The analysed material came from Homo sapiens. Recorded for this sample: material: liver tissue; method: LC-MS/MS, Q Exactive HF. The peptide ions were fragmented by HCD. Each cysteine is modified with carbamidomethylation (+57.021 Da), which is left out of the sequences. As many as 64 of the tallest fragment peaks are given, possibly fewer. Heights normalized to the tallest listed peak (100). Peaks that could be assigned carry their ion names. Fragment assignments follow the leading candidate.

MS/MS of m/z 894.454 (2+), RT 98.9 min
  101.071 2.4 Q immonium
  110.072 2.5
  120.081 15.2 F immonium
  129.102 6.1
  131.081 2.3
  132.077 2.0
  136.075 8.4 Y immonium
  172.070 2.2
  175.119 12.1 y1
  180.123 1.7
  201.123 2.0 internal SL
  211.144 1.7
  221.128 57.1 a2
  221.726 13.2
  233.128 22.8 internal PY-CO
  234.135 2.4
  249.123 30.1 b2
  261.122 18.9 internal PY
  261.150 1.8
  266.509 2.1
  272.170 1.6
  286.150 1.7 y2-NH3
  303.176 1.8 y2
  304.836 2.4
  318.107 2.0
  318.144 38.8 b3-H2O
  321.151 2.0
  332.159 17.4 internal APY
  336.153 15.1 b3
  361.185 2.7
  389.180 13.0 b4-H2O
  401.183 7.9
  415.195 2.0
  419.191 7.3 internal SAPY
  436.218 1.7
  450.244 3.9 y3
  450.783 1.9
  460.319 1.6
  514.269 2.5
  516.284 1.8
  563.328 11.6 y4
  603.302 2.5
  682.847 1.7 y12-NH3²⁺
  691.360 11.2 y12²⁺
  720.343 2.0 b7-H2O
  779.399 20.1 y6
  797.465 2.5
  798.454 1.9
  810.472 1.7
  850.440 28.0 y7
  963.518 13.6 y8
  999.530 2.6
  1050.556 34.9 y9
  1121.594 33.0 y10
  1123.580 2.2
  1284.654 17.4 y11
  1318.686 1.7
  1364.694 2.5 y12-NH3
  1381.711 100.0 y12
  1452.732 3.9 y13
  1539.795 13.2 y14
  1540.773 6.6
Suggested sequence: TFSAPYASLASELFQR
Confidence: confident
Runners-up: none
Modifications: none
Molecular formula: C82H122N20O25
From protein: UDP-glucuronosyltransferase 1A4 (UGT1A4, P22310)
Residues: 226-241
Neutral mass: 1786.893 Da
Residues whose order the peaks leave open: T1-F2, S11-E12